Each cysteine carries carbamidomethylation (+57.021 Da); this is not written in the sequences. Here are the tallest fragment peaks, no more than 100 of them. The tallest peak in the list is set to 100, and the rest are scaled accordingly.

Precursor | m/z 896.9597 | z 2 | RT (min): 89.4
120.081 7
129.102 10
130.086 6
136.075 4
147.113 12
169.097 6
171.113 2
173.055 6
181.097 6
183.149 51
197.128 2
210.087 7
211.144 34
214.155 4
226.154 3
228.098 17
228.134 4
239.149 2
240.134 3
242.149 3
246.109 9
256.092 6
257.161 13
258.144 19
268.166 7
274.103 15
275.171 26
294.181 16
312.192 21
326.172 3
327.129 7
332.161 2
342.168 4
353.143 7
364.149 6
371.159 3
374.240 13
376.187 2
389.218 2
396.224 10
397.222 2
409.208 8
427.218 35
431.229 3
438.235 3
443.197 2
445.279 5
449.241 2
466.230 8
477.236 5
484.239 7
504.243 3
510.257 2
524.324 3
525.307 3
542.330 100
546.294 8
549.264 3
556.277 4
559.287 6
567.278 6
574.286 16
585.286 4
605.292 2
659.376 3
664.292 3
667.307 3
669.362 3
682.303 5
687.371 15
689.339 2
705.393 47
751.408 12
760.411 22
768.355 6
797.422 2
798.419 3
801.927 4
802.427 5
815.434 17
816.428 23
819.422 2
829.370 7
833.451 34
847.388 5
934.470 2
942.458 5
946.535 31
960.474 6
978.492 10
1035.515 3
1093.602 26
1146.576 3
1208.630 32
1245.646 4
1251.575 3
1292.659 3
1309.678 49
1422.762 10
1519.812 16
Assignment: N[Deamidated]GTPLTDFIQYPAVQK
Estimated probability: 99%
PTMs: deamidation on N1
Monoisotopic mass: 1791.9043 Da
Error: +0.3 ppm
Matched intensity: 84%
Cleavages seen: 14 of 15
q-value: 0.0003
Taxon: Dicentrarchus labrax
Measured neutral mass: 1791.905 Da
Residues whose order the peaks leave open: N1-G2
Explained peaks: {"immonium F": 120.081, "y1-H2O": 129.102, "y1-NH3": 130.086, "immonium Y": 136.075, "y1": 147.113, "internal PA": 169.097, "internal AV": 171.113, "b2": 173.055, "internal PL-CO": 183.149, "internal PL": 211.144, "internal IQ-CO": 214.155, "internal VQ": 228.134, "internal IQ": 242.149, "a3": 246.109, "b3-H2O": 256.092, "y2-H2O": 257.161, "y2-NH3": 258.144, "internal PAV": 268.166, "b3": 274.103, "y2": 275.171, "internal TPL-H2O": 294.181, "internal TPL": 312.192, "internal YPA": 332.161, "b4-H2O": 353.143, "internal TDF": 364.149, "b4": 371.159, "y3": 374.240, "internal DFI": 376.187, "internal FIQ": 389.218, "internal PAVQ": 396.224, "internal PLTD": 427.218, "internal YPAV": 431.229, "y4": 445.279, "b5-H2O": 466.230, "internal LTDF": 477.236, "b5": 484.239, "internal DFIQ": 504.243, "y5-NH3": 525.307, "y5": 542.330, "b6-H2O": 567.278, "internal PLTDF": 574.286, "b6": 585.286, "b7-H2O": 682.303, "internal PLTDFI": 687.371, "y6": 705.393, "y13-H2O++": 751.408, "y13++": 760.411, "y14-H2O++": 801.927, "y14-NH3++": 802.427, "y7-NH3": 816.428, "b8-H2O": 829.370, "y7": 833.451, "b8": 847.388, "b9-H2O": 942.458, "y8": 946.535, "b9": 960.474, "y9": 1093.602, "y10": 1208.630, "y11-NH3": 1292.659, "y11": 1309.678, "y12": 1422.762, "y13": 1519.812}

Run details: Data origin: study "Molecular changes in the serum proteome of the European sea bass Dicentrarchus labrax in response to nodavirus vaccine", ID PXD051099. Organism(s): Dicentrarchus labrax. Sample conditions: material: blood serum. Enzyme: trypsin. Analysis was carried out on Orbitrap Exploris 480.